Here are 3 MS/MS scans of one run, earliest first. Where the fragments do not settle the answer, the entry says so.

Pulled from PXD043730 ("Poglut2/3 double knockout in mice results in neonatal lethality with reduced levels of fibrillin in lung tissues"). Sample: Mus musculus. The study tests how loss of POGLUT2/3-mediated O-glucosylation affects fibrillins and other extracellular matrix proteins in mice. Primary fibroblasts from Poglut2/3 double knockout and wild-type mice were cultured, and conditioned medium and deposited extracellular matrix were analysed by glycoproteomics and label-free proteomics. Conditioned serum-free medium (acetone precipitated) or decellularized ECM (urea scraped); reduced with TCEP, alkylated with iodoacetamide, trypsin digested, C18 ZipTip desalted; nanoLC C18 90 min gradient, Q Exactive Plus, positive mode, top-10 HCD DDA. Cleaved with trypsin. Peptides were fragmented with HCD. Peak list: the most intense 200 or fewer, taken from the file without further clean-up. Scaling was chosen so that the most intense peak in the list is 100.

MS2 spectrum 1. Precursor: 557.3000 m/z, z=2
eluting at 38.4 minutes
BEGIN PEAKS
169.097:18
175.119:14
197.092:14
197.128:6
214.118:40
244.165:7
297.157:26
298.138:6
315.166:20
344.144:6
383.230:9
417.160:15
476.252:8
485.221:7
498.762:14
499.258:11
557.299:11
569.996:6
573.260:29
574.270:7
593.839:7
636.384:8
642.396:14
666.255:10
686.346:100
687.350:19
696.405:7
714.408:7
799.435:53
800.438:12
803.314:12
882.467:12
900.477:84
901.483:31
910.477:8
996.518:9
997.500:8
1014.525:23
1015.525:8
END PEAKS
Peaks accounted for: y4 417.160, y5 573.260, y6 686.346, y7 799.435, y8 900.477, y9 1014.525, b2 214.118, b3 315.166, y8-H2O 882.467, y9-H2O 996.518, y9-NH3 997.500, y9-H2O++ 498.762, b2-NH3 197.092, b3-H2O 297.157, b3-NH3 298.138, parent++ 557.299, y6 isotope 687.350, y7 isotope 800.438, y8 isotope 901.483, y9 isotope 1015.525
ID: VNTLIRPDGE
Posterior probability: 99%
Error: +2.6 ppm
Protein match: Large ribosomal subunit protein uL23 (Rpl23a, P62751)
Peptide ends: one end was not made by the enzyme

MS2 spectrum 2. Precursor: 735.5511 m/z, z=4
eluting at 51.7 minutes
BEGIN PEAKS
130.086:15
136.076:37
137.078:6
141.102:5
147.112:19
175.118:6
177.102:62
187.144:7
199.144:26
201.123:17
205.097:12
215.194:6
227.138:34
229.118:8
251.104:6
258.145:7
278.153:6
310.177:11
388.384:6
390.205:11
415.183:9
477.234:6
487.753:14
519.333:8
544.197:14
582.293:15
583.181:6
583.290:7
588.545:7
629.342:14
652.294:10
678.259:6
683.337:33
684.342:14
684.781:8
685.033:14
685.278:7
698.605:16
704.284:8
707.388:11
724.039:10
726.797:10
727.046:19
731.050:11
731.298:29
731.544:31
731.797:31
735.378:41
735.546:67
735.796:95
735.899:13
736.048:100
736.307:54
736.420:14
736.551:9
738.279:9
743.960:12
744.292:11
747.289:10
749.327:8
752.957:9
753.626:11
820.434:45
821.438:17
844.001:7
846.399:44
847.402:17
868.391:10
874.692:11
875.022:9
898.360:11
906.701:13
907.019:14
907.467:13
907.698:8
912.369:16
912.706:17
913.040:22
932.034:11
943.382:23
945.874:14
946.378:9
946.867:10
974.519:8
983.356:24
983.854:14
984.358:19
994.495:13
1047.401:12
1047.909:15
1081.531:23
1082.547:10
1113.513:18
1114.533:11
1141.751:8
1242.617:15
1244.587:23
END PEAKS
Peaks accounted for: y1 147.112, y2 310.177, y5 582.293, y6 683.337, y7 846.399, y8++ 487.753, y12++ 749.327, y15++ 945.874, y22+++ 912.369, b2 205.097, b16++ 983.356, b17++ 1047.401, b17+++ 698.605, b18+++ 752.957, y1-NH3 130.086, y7-NH3++ 415.183, a2 177.102, parent-H2O++++ 731.050, parent-NH3++++ 731.298, Y immonium 136.076, Y immonium isotope 137.078, y6 isotope 684.342, parent-NH3++++ isotope 731.544, parent-NH3++++ 2nd isotope 731.797, y7 isotope 847.402, y22+++ isotope 912.706, y22+++ 2nd isotope 913.040, y15++ isotope 946.378, b16++ isotope 983.854, b16++ 2nd isotope 984.358, b17++ isotope 1047.909
ID: GFNC[Carbamidomethyl]ESKPEPEETC[Carbamidomethyl]FDKYTGNTYK + a calcium ion in place of two protons (+37.947 Da) (site open)
Posterior probability: 40%

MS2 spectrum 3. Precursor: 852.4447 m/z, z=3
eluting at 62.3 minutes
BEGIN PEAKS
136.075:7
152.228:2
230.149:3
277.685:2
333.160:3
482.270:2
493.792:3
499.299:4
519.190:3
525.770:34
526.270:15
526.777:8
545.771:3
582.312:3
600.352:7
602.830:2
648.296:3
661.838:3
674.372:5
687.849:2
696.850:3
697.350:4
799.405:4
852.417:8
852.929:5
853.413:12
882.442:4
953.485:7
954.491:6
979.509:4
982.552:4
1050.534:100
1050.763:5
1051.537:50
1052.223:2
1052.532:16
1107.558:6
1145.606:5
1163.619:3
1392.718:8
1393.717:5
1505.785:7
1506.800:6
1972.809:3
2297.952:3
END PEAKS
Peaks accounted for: y4 499.299, y5 600.352, y8 882.442, y9 953.485, y10 1050.534, y10++ 525.770, y11 1163.619, y11++ 582.312, b2 230.149, b6 674.372, b9 979.509, b10 1107.558, b13++ 696.850, b14 1505.785, y4-NH3 482.270, y11-H2O 1145.606, b10-NH3++ 545.771, b13-H2O++ 687.849, y10++ isotope 526.270, y10++ 2nd isotope 526.777, b13++ isotope 697.350, y9 isotope 954.491, y10 isotope 1051.537, y10 2nd isotope 1052.532, b14 isotope 1506.800
ID: TKTETITGFQVDAIPAN[Ammonia-loss]GQTPVQR
Posterior probability: 25%
Alternative assignments: TKTETITGFQVDAIPANGQ[Ammonia-loss]TPVQR (10%)